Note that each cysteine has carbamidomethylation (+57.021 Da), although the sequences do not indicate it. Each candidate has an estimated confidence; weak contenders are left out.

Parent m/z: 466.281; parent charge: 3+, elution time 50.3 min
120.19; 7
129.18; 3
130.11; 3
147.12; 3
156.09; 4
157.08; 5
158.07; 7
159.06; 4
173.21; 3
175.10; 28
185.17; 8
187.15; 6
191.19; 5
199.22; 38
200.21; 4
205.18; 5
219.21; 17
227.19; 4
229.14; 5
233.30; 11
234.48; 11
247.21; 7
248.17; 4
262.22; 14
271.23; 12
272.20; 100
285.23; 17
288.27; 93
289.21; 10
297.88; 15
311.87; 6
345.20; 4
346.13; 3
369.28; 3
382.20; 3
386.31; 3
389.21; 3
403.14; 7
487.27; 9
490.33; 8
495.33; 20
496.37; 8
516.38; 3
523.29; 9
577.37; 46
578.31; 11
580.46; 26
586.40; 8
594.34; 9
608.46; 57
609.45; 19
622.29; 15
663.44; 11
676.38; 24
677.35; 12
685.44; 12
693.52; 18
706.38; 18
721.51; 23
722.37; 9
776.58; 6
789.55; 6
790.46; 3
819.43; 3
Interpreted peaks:
| m/z | ion |
|---|---|
| 175.10 | y1+ +R |
| 288.27 | y2+ +L |
| 490.33 | y4+ +SD |
| 577.37 | y5+ +S |
| 676.38 | y6+ +V |
| 789.55 | y7+ +I |
| 285.23 | b2+ +RQ |
| 382.20 | b3+ +P |
| 495.33 | b4+ +L |
| 608.46 | b5+ +L |
| 721.51 | b6+ +I |
| 271.23 | y2-NH3+ |
| 129.18 | a1+ |
| 580.46 | a5+ |
| 496.37 | b4+ M+1 |
| 578.31 | y5+ M+1 |
| 609.45 | b5+ M+1 |
| 677.35 | y6+ M+1 |
| 722.37 | b6+ M+1 |
| 790.46 | y7+ M+1 |
Sequence: RQPLLIVSSDLR, 0.99
Modifications: none; Calculated mass: 1395.8198 Da; Share of listed intensity explained: 49%; Bond coverage: 9 of 11; Source protein: Phosphoglycerate mutase (MSMEI_4467, I7GCI6); Position in protein: 48-59; Taxon: Mycolicibacterium smegmatis; Measured neutral mass: 1395.821 Da; Order not fixed by the main ion series: R1-Q2, S9-D10

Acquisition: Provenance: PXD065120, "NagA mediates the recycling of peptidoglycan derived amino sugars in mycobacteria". Sample from Mycolicibacterium smegmatis. Conditions of this sample: material: whole cells; medium: Middlebrook 7H9; time: mid-exponential phase (OD600 0.8); genotype: wild type. Digestion of the proteins employed trypsin. Acquisition instrument: Orbitrap Fusion. Low-resolution MS/MS; allow 0.5 m/z on fragment masses.